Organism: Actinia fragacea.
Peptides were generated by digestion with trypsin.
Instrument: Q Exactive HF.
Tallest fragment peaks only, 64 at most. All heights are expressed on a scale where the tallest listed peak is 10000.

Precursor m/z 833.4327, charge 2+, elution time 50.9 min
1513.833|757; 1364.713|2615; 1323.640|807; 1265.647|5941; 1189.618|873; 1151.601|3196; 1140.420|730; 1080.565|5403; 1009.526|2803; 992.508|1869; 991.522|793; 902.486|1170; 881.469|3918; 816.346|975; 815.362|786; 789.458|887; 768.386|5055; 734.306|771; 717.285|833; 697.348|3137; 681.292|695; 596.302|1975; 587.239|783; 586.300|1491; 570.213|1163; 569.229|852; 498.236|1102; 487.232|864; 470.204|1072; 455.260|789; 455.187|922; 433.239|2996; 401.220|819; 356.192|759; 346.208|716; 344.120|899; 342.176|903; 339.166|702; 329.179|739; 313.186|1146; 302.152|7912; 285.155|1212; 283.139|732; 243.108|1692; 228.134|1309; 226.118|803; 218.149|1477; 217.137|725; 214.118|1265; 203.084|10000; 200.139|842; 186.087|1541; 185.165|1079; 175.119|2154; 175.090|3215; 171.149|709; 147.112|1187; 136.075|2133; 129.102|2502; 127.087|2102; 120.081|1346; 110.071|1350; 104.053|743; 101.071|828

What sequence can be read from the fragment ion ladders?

Since the precursor at m/z 833.4327 has charge 2+, its neutral mass is 1664.851 Da.

From a start of water plus a proton (19.018), the y ions read from the C-terminal end:
y1 147.112: +128.094 = K
y2 218.149: +71.037 = A
y3 346.208: +128.059 = Q
y4 433.239: +87.031 = S
y5 596.302: +163.063 = Y
y6 697.348: +101.046 = T
y7 768.386: +71.038 = A
y8 881.469: +113.083 = L/I
y9 1009.526: +128.057 = Q
y10 1080.565: +71.039 = A
y11 1151.601: +71.036 = A
y12 1265.647: +114.046 = N
y13 1364.713: +99.066 = V
Gap from the last y ion to MH+: 301.15 = a stretch of undetermined residues

b series, read from the N-terminus, beginning at a proton (1.007):
b2 203.084: +202.077 = a gap that fits A + M, or D + S, or T + T (order open)
b3 302.152: +99.068 = V
b4 401.220: +99.068 = V
b6 586.300: +185.080 = a gap that fits A + N, or G + Q (order open)

Together the steps give <gap 202.077>VVNAAQLATYSQAK, with each open stretch written as its mass. Any L could be I.

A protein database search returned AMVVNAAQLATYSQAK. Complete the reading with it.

202.077 = AM (calculated 202.078)
Total: 1664.856 Da calculated, 1664.851 Da from the precursor.

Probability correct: 0.99
Identified fragments:
  101.071 immonium Q
  104.053 immonium M
  129.102 y1-H2O
  136.075 immonium Y
  147.112 y1
  175.090 a2
  186.087 int(NA)
  200.139 y2-H2O
  203.084 b2
  214.118 int(VN)
  218.149 y2
  285.155 int(VNA)
  302.152 b3
  313.186 int(VVN)
  329.179 y3-NH3
  346.208 y3
  356.192 int(VNAA)
  401.220 b4
  433.239 y4
  498.236 b5-NH3
  586.300 b6
  596.302 y5
  697.348 y6
  768.386 y7
  881.469 y8
  991.522 y9-H2O
  992.508 y9-NH3
  1009.526 y9
  1080.565 y10
  1151.601 y11
  1265.647 y12
  1364.713 y13